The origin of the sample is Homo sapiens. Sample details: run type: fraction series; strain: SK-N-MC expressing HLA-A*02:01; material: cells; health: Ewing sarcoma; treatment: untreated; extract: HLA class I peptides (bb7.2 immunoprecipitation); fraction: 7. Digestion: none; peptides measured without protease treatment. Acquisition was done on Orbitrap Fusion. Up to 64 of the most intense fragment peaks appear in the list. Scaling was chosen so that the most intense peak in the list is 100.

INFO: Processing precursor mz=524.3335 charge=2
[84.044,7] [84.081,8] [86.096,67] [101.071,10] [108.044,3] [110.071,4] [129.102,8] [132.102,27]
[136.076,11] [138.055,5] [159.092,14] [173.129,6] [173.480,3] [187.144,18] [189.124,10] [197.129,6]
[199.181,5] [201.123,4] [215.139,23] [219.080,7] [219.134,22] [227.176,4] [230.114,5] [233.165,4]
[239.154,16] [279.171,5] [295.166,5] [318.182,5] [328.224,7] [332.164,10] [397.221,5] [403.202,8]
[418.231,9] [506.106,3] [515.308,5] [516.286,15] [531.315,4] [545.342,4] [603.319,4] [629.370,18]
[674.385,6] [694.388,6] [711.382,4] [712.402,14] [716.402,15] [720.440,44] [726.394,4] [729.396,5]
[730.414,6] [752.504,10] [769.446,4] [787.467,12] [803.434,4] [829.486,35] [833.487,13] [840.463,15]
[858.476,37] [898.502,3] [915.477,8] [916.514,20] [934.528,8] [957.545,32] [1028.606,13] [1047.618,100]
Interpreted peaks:
y1 132.102
y3 397.221
y6 720.440
b2 215.139
b3 328.224
b2-H2O 197.129
a2 187.144
imm Q-NH3 84.044
imm L/I 86.096
imm Q 101.071
imm H 110.071
Likeliest peptide: TIIPILQHL
Conf.: 0.80
Runners-up: other (0.20)
Another precursor seems to contribute: AM(+15.99)LALLTQVA, charge 2, m/z 523.80; its peaks: y2 189.124, b2 219.080, b3 332.164, b4 403.202, y4 418.231, b5 516.286, y5 531.315, b6 629.370, b7 730.414, b8 858.476, b9 957.545